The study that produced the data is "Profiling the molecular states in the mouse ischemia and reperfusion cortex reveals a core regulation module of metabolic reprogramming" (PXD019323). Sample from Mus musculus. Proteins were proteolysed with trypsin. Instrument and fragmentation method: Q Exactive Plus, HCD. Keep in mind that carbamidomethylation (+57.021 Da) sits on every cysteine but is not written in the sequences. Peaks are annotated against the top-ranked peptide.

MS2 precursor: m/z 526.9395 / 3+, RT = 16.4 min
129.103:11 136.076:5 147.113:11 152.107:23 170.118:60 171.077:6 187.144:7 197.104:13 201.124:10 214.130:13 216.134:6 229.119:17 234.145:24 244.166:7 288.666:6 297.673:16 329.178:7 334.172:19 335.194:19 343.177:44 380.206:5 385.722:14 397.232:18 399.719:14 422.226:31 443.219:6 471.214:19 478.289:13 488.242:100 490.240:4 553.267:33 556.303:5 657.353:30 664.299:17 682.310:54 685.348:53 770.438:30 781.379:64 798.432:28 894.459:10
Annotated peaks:
- 147.113: y1
- 234.145: y2
- 335.194: y3
- 422.226: y4
- 553.267: y5
- 682.310: y6
- 781.379: y7
- 894.459: y8
- 214.130: b2
- 471.214: b4
- 685.348: b5
- 343.177: b5++
- 798.432: b6
- 399.719: b6++
- 129.103: y1-H2O
- 216.134: y2-H2O
- 664.299: y6-H2O
- 197.104: b2-NH3
- 334.172: b5-H2O++
- 443.219: a4
- 657.353: a5
- 770.438: a6
- 201.124: VE-CO internal
- 229.119: VE internal
Rank 1: GRPCK[hydroxyisobutyryl]IVEMSTSK 0.90
Mods: hydroxyisobutyrylation on K5 | Molecular formula: C65H115N19O22S2 | Monoisotopic mass: 1577.7905 Da | Bond coverage: 10 of 12 | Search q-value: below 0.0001